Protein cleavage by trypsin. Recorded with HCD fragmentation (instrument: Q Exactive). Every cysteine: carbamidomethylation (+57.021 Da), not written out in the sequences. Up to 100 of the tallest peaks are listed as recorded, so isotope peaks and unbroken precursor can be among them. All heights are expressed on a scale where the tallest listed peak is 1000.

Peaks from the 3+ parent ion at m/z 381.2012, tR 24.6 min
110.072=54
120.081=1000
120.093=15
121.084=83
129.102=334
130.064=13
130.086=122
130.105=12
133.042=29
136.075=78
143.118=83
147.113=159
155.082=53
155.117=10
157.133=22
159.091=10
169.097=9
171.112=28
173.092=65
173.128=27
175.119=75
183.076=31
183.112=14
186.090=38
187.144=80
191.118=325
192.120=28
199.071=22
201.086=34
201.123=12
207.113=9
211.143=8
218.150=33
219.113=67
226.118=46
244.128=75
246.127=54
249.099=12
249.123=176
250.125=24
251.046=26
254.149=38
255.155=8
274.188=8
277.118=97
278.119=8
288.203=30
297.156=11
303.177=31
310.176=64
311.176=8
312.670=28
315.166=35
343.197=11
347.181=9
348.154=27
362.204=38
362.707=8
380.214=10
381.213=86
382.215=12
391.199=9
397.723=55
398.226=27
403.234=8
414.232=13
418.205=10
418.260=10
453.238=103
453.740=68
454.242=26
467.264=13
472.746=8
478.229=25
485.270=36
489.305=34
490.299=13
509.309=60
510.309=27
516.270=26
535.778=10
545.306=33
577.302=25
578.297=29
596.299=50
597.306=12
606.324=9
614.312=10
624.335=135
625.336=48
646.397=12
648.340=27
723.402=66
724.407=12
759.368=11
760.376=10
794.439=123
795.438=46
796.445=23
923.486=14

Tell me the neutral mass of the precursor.
Multiplying (m/z − 1.00728) by 3 gives a neutral mass of 1140.582 Da.

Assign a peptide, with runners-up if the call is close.
1. AFEAVDKAYK (almost certain, 99%)

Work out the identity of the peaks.
imm(F)	120.081
imm(F) isotope	121.084
y_1-H2O	129.102
y_1-NH3	130.086
y_1-H2O isotope	130.105
imm(Y)	136.075
AV-CO internal	143.118
y_1	147.113
AV internal	171.112
EA-CO internal	173.092
EA-H2O internal	183.076
a_2	191.118
a_2 isotope	192.120
EA internal	201.086
b_2	219.113
DK internal	244.128
FE-CO internal	249.123
FE-CO internal isotope	250.125
FE internal	277.118
FE internal isotope	278.119
y_2	310.176
y_2 isotope	311.176
y_5++	312.670
DKA internal	315.166
VDK internal	343.197
b_3	348.154
y_6++	362.204
y_6++ isotope	362.707
y_7++	397.723
y_7++ isotope	398.226
AVDK internal	414.232
y_8-H2O++	453.238
y_8-H2O++ isotope	453.740
y_8-H2O++ 2nd isotope	454.242
DKAY internal	478.229
y_4	509.309
y_4 isotope	510.309
y_9++	535.778
y_5-H2O	606.324
y_5	624.335
y_5 isotope	625.336
y_6	723.402
y_6 isotope	724.407
y_7	794.439
y_7 isotope	795.438
y_7 2nd isotope	796.445
y_8	923.486

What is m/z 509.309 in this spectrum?
The ion observed at m/z 509.309 is y_4. It represents the last 4 residues (KAYK), charge 1+.

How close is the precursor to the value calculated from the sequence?
The deviation from the calculated m/z of 381.2011 is +0.2 ppm.

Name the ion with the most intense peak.
The ion imm(F) accounts for m/z 120.081: the immonium ion of phenylalanine.